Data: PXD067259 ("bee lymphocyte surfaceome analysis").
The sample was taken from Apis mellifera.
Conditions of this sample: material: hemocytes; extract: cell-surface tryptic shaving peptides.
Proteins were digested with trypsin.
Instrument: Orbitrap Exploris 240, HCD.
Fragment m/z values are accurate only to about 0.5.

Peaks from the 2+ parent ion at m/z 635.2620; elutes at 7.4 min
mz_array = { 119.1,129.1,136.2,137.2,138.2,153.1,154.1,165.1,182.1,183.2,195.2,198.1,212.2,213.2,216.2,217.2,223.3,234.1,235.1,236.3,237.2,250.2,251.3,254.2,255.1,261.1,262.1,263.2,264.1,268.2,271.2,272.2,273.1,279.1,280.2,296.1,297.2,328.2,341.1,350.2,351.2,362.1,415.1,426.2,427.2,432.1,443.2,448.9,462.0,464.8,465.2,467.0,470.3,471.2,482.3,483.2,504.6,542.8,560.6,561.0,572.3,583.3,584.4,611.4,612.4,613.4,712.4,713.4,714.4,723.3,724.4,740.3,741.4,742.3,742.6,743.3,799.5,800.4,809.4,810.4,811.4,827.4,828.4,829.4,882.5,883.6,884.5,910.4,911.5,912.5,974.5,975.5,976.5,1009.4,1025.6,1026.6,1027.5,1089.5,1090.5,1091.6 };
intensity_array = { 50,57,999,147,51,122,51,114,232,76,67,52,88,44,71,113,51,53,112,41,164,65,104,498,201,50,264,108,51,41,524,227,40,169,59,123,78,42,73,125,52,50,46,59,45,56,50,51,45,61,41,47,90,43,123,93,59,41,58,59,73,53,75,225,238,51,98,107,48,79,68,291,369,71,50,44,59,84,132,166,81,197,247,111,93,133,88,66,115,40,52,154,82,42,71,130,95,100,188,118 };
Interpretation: NRPNEESM(ox)NY, probability 0.99
Molecular formula: C50H76N16O21S
Precursor error: +0.2 ppm
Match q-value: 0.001
Species: Apis mellifera
Peptide ends: one end was not made by the enzyme
Order taken from the database: N1-R2, P3-N4
Annotated peaks:
  136.2 Y immonium
  271.2 b2
  254.2 b2-NH3
  740.3 b6
  182.1 y1
  611.4 b5
  827.4 b7
  279.1 y2-NH3
  810.4 b7-NH3
  809.4 b7-H2O
  350.2 b3-H2O
  482.3 b4
  296.1 y2
  165.1 y1-NH3
  712.4 a6
  811.4 b7-NH3 isotope
  723.3 b6-NH3
  426.2 y3-NH3
  799.5 a7
  583.3 a5
  974.5 b8
  443.2 y3
  465.2 b4-NH3